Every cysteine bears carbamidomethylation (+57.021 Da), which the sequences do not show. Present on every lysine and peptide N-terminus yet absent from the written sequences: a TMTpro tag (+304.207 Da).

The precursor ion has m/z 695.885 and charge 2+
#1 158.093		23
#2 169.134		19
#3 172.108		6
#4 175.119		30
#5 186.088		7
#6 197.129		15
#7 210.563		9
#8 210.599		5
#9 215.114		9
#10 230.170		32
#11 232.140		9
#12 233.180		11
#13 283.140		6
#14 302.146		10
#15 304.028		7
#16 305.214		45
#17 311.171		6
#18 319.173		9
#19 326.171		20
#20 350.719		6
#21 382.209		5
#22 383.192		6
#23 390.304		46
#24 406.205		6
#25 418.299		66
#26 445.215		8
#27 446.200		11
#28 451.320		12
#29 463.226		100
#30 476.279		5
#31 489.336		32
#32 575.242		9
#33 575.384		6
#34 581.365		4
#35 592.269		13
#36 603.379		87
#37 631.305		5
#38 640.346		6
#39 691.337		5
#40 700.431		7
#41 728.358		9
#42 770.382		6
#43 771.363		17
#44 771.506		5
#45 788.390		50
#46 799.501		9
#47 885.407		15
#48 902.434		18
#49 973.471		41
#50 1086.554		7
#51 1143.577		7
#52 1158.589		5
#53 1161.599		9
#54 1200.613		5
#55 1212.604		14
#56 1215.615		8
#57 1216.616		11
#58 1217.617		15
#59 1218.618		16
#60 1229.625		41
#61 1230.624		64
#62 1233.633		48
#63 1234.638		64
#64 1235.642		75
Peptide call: IANPVEGSSGR
Confidence in the match: confident, 99%
Close rivals: none
Mods: only the fixed ones
Elemental formula: C52[13C]7H100N16[15N]2O20
Explained intensity: 61%
Bonds covered: 10 of 10
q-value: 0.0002
Source protein: Poly(rC) binding protein 1 (Pcbp1, A0A8I6AH91)
Precursor neutral mass: 1389.755 Da
Order not shown by the fragments: none
Fragment annotation: [(158.093, "y_1-NH3"), (169.134, "internal PV-CO"), (175.119, "y_1"), (186.088, "internal AN"), (197.129, "internal PV"), (215.114, "y_2-NH3"), (232.140, "y_2"), (283.140, "internal ANP"), (302.146, "y_3-NH3"), (305.214, "tag ion"), (311.171, "internal NPV"), (319.173, "y_3"), (326.171, "internal PVE"), (382.209, "internal ANPV"), (383.192, "internal PVEG"), (390.304, "a_1"), (406.205, "y_4"), (418.299, "b_1"), (445.215, "y_5-H2O"), (446.200, "y_5-NH3"), (463.226, "y_5"), (489.336, "b_2"), (575.242, "y_6-NH3"), (575.384, "a_3"), (592.269, "y_6"), (603.379, "b_3"), (691.337, "y_7"), (700.431, "b_4"), (770.382, "y_8-H2O"), (771.363, "y_8-NH3"), (771.506, "a_5"), (788.390, "y_8"), (799.501, "b_5"), (885.407, "y_9-NH3"), (902.434, "y_9"), (973.471, "y_10")]

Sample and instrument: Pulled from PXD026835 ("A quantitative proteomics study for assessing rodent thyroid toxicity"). The biological material was derived from Rattus norvegicus. enzyme=trypsin. Instrument = Q Exactive HF; fragmentation = HCD.